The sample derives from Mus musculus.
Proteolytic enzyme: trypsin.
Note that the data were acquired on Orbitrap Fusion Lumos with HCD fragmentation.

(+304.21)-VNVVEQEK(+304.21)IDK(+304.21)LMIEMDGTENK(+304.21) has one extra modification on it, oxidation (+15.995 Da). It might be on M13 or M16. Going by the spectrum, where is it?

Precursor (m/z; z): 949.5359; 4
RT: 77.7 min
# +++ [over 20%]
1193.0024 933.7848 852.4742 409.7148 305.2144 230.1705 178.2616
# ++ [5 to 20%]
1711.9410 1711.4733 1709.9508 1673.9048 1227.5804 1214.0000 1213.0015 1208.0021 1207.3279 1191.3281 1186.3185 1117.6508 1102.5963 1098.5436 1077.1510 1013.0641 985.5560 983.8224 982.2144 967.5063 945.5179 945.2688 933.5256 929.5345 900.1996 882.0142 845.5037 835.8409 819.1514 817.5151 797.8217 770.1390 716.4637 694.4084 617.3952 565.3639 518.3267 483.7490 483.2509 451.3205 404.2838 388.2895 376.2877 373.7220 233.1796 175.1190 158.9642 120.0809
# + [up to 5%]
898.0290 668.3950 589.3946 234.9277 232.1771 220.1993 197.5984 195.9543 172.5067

There is a fit between b13 3+ at 819.1514, y7 at 1098.5436 and y8 at 1227.5804 and M13, and none between b13 3+ at 819.1514, y7 at 1098.5436 and y8 at 1227.5804 and M16. The peptide is (+304.21)-VNVVEQEK(+304.21)IDK(+304.21)LM(+15.99)IEMDGTENK(+304.21), with the modification on M13.

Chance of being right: 98%
What each peak is:
451.3205 y1
565.3639 y2
694.4084 y3
852.4742 y5
967.5063 y6
1098.5436 y7
1227.5804 y8
404.2838 b1
518.3267 b2
617.3952 b3
716.4637 b4
845.5037 b5
882.0142 b10 2+
770.1390 b12 3+
819.1514 b13 3+
376.2877 a1
589.3946 a3
817.5151 a5
945.2688 prec-NH3 4+
305.2144 tag ion
945.5179 prec-NH3 4+ isotope